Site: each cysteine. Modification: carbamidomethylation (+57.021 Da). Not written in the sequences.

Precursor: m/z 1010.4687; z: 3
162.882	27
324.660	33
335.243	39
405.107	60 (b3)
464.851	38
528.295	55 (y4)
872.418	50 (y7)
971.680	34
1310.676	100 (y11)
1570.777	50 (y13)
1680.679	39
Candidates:
  CDEAQVLQVWDDPYPEVLSQEPFHK: tentative, 60%

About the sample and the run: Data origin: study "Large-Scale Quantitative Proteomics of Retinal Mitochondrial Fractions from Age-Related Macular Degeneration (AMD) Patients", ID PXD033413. Sample from Homo sapiens. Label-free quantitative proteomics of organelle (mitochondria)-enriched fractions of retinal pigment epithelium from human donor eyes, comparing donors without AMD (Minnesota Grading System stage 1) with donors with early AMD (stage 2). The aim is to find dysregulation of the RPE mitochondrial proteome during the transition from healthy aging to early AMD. Sample conditions: material: retinal pigment epithelium, organelle-enriched fraction; clinical group: early AMD (Minnesota Grading System stage 2). The proteins were cleaved with trypsin. The peptides were measured on Orbitrap Fusion Lumos.